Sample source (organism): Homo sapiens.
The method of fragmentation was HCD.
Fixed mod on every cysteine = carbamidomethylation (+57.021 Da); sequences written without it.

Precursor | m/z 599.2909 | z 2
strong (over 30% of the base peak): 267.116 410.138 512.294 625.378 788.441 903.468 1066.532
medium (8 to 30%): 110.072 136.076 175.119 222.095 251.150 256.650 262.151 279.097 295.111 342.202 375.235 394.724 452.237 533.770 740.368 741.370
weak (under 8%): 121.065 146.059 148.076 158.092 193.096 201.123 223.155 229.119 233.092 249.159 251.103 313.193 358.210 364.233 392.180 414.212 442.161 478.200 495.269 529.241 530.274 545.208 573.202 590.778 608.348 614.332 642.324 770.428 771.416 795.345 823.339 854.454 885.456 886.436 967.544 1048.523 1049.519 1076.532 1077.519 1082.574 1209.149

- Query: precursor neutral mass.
  The neutral mass is 1196.567 Da, from (m/z − 1.00728) × 2.

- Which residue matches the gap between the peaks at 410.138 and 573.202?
  The spacing comes out at 163.064. That corresponds to tyrosine (Y), residue mass 163.063.

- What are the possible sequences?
  1. MYDYLHLSR (confidence 99%)

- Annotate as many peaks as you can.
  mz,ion
175.119,y1
262.151,y2
375.235,y3
512.294,y4
256.650,y4++
625.378,y5
313.193,y5++
788.441,y6
394.724,y6++
903.468,y7
452.237,y7++
1066.532,y8
533.770,y8++
295.111,b2
410.138,b3
573.202,b4
823.339,b6
158.092,y1-NH3
358.210,y3-NH3
495.269,y4-NH3
608.348,y5-NH3
770.428,y6-H2O
771.416,y6-NH3
885.456,y7-H2O
886.436,y7-NH3
1048.523,y8-H2O
267.116,a2
545.208,a4
795.345,a6
590.778,precursor-NH3++
201.123,internal LS
223.155,internal LH-CO
251.103,internal YD-CO
251.150,internal LH
279.097,internal YD
364.233,internal LHL
392.180,internal DYL
414.212,internal YLH
442.161,internal YDY
529.241,internal DYLH
110.072,immonium H
136.076,immonium Y

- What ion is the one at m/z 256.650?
  The ion y4++ gives the peak at m/z 256.650; it corresponds to the last 4 residues (HLSR), charge 2+.

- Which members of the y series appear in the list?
  y1, y2, y3, y4, y5, y6, y7 and y8.